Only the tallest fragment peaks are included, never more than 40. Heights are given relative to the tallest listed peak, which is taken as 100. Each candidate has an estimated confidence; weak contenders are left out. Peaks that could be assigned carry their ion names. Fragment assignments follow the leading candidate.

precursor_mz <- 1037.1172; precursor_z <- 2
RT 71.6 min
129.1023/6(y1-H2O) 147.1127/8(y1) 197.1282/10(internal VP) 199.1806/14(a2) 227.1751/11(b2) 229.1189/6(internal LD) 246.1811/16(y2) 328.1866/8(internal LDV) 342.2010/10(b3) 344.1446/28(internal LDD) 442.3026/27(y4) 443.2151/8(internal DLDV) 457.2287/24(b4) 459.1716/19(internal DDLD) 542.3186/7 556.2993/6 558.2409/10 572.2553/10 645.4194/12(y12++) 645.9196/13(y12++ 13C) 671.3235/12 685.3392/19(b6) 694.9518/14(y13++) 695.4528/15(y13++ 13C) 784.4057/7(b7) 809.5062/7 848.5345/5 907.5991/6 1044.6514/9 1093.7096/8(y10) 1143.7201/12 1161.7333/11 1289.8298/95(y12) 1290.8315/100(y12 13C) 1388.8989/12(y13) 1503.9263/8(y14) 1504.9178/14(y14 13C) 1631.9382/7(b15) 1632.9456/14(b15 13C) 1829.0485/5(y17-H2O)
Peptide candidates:
- LLDDLDVPVSVRPVLPVVK: 0.99
Mods: none; Chemical formula: C96H165N23O27; Theoretical neutral mass: 2072.2245 Da; Precursor mass error: -2.3 ppm; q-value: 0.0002; Order taken from the database: P8-V9, S10-L15, P16-V17

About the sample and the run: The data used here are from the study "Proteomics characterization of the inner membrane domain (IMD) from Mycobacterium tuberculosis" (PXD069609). Material from Mycobacterium tuberculosis TBR27 was analysed. Membrane domains of Mycobacterium tuberculosis were separated by sucrose density gradient into the inner membrane domain (IMD) and the conventional plasma membrane-cell wall fraction (PM-CW). Proteomes were compared in biological triplicates. A separate IP experiment used PyrD-HA to purify IMD vesicles, with wild-type as negative control. Sample details: material: inner membrane domain fraction; medium: Middlebrook 7H9 with OADC. Digested with trypsin. Source instrument: Q Exactive.